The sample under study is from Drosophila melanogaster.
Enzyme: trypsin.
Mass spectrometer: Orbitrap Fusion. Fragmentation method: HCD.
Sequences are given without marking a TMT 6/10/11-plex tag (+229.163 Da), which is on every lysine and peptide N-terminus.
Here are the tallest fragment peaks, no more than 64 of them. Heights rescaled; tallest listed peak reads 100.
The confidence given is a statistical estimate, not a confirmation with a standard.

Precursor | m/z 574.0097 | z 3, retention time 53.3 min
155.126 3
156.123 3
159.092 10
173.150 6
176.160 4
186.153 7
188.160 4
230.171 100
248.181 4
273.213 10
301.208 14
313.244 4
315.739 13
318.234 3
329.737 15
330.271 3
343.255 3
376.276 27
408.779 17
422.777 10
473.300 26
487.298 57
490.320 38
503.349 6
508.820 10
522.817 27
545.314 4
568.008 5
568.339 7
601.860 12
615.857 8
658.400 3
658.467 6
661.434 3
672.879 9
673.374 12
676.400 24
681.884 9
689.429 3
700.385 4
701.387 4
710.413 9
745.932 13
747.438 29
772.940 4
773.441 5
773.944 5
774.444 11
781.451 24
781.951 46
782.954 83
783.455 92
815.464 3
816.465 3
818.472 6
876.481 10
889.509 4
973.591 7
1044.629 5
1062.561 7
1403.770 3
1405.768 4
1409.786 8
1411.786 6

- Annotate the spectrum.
  159.092 (immonium W), 230.171 (cleaved tag), 273.213 (a1), 301.208 (b1), 329.737 (b2^2+), 376.276 (y1), 422.777 (b3^2+), 487.298 (b4^2+), 490.320 (y2), 522.817 (b5^2+), 568.008 (prec-H2O^3+), 568.339 (prec-NH3^3+), 615.857 (b6^2+), 658.467 (b2), 672.879 (b7^2+), 676.400 (y3), 710.413 (y7^2+), 747.438 (y4), 876.481 (y5), 973.591 (b4), 1044.629 (b5), 1062.561 (y6)

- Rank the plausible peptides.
  - AKWEAWNK	0.99

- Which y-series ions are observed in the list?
  y1, y2, y3, y4, y5, y6 and y7.

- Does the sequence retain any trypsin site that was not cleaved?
  Cleavage did not occur after K2; the total is 1.

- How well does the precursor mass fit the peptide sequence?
  Referenced to the computed m/z of 574.0098, the error is -0.2 ppm.